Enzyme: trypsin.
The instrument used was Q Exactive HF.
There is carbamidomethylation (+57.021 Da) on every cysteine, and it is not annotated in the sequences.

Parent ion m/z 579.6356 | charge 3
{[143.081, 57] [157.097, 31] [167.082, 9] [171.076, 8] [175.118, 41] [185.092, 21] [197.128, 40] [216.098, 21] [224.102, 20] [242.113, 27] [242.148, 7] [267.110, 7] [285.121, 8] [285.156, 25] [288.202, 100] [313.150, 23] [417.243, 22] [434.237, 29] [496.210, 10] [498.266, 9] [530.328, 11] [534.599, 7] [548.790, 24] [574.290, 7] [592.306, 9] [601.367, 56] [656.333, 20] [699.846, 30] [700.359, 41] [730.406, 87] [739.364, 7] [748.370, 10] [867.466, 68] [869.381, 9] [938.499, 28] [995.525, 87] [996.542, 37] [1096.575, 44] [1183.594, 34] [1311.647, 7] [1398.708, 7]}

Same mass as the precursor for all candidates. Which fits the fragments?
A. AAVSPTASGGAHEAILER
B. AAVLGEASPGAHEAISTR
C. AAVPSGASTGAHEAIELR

C fits best.

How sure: secure, 99%
Explained peaks: y1 175.12, y2 288.20, y3 417.24, y4 530.33, y5 601.37, y6 730.41, y7 867.47, y7 2+ 434.24, y8 938.50, y9 995.53, y9 2+ 498.27, y10 1096.58, y10 2+ 548.79, y11 1183.59, y11 2+ 592.31, y13 1311.65, y13 2+ 656.33, y14 1398.71, y14 2+ 699.85, y15 2+ 748.37, b2 143.08, b3 242.15, y15-H2O 2+ 739.36, internal PS-CO 157.10, internal PS-H2O 167.08, internal PS 185.09, internal VP 197.13, internal SGA 216.10, internal PSG-H2O 224.10, internal PSG 242.11, internal HE 267.11, internal PSGA 313.15